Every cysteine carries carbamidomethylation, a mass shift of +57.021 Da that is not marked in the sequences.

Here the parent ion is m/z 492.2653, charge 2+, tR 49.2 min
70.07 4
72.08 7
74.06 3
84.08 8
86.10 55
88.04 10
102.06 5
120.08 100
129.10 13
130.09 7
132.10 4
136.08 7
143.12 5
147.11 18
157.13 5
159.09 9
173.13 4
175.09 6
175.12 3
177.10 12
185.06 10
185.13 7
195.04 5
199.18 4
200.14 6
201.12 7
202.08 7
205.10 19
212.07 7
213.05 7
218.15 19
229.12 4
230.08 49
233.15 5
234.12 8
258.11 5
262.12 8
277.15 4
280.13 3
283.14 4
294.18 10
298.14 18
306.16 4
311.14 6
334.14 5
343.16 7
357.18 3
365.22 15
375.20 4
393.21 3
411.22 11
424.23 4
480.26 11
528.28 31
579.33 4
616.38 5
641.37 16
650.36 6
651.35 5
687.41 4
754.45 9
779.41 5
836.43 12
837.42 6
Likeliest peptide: DNLLYFAK
Assignment confidence: 0.99
PTMs: none | Chemical formula: C47H70N10O13 | Monoisotopic mass: 982.5124 Da | Matched intensity: 62% | Bonds covered: 6 of 7 | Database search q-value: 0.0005 | From protein: Prolyl endopeptidase (PSYICH_LOCUS4274, A0A9P0CJ77) | Order not shown by the fragments: D1-N2
Peak assignments:
70.07 4 = ?
72.08 7 = ?
74.06 3 = ?
84.08 8 = imm K-NH3
86.10 55 = imm L/I
88.04 10 = a1+
102.06 5 = ?
120.08 100 = imm F
129.10 13 = y1-H2O+
130.09 7 = y1-NH3+
132.10 4 = ?
136.08 7 = imm Y
143.12 5 = ?
147.11 18 = y1+
157.13 5 = ?
159.09 9 = ?
173.13 4 = ?
175.09 6 = ?
175.12 3 = ?
177.10 12 = ?
185.06 10 = ?
185.13 7 = ?
195.04 5 = ?
199.18 4 = ?
200.14 6 = y2-H2O+
201.12 7 = y2-NH3+
202.08 7 = a2+
205.10 19 = ?
212.07 7 = b2-H2O+
213.05 7 = b2-NH3+
218.15 19 = y2+
229.12 4 = ?
230.08 49 = b2+
233.15 5 = ?
234.12 8 = ?
258.11 5 = ?
262.12 8 = ?
277.15 4 = int LY
280.13 3 = ?
283.14 4 = int YF-CO
294.18 10 = ?
298.14 18 = ?
306.16 4 = ?
311.14 6 = int YF
334.14 5 = ?
343.16 7 = b3+
357.18 3 = ?
365.22 15 = y3+
375.20 4 = ?
393.21 3 = ?
411.22 11 = ?
424.23 4 = int LYF
480.26 11 = ?
528.28 31 = y4+
579.33 4 = ?
616.38 5 = ?
641.37 16 = y5+
650.36 6 = ?
651.35 5 = ?
687.41 4 = ?
754.45 9 = y6+
779.41 5 = ?
836.43 12 = ?
837.42 6 = b7+

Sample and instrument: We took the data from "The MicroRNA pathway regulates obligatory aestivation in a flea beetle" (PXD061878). Species: Psylliodes chrysocephalus. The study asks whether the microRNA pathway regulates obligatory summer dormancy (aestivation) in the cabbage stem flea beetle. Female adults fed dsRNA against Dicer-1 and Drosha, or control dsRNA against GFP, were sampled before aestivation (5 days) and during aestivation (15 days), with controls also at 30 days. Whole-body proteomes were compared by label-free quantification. Sample details: material: whole body, adult females (pool of 4). Digest: trypsin. For these measurements the instrument was Q Exactive and fragmentation was done by HCD.